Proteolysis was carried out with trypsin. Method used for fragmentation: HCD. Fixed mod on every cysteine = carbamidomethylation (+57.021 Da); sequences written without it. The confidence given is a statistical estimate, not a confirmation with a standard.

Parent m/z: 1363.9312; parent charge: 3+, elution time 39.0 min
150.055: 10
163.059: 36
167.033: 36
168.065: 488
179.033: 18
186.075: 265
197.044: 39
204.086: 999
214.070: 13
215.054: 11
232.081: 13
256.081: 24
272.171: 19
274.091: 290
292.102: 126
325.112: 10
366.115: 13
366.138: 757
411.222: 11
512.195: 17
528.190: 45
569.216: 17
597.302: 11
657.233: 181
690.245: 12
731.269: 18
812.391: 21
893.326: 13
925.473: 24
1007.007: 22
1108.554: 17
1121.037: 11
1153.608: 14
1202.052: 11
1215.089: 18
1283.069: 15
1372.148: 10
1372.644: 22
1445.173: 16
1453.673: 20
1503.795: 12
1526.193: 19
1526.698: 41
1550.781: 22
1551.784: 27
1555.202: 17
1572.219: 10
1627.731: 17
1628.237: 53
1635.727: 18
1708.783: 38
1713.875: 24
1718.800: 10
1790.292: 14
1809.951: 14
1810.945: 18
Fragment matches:
* 168.065 = HexNAc-2H2O oxonium
* 186.075 = HexNAc-H2O oxonium
* 204.086 = HexNAc oxonium
* 366.138 = HexHexNAc oxonium
* 411.222 = y3
* 512.195 = HexHexNAcFuc oxonium
* 528.190 = Hex2HexNAc oxonium
* 597.302 = y4
* 812.391 = y6
* 925.473 = y7
* 1007.007 = Y1^2
* 1108.554 = Y2^2
* 1809.951 = Y0
* 1810.945 = Y0 iso1
Ranked matches:
1. LNDTTLQVLNTWYTK, glycosylated (about 2280 Da of glycan, composition uncertain), highly likely
Precursor neutral mass: 4088.772 Da